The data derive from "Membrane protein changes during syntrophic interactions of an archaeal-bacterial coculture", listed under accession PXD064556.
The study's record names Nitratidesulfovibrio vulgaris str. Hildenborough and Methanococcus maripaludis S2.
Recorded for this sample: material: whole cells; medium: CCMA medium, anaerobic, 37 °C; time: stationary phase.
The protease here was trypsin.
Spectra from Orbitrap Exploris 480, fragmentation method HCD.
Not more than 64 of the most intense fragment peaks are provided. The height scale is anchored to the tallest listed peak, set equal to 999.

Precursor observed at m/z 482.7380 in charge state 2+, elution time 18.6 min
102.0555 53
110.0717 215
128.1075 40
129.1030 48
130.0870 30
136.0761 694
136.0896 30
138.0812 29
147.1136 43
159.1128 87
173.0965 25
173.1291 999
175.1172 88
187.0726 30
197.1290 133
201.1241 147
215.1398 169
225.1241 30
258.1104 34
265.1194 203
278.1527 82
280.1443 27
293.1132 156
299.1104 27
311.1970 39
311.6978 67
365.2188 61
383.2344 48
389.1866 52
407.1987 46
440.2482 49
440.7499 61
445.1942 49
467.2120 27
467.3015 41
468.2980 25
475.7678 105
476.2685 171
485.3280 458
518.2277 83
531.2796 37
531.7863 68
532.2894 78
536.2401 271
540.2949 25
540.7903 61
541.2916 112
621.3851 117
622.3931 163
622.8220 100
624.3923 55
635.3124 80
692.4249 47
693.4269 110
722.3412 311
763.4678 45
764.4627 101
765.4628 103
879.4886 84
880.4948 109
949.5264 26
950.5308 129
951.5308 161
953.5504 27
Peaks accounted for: 147.1136 is y_1 | 278.1527 is y_2 | 407.1987 is y_3 | 536.2401 is y_4 | 635.3124 is y_5 | 722.3412 is y_6 | 129.1030 is y_1-H2O | 130.0870 is y_1-NH3 | 389.1866 is y_3-H2O | 518.2277 is y_4-H2O | 225.1241 is b_2-H2O | 102.0555 is a_1 | 215.1398 is a_2
Best candidate: ELSVEEMK
Chance of being right: 0.99
Modified residues: none
Elemental formula: C40H69N9O16S
Theoretical neutral mass: 963.4583 Da
Precursor error: +3.3 ppm
Taxon: Methanococcus maripaludis
Residues whose order the peaks leave open: E1-L2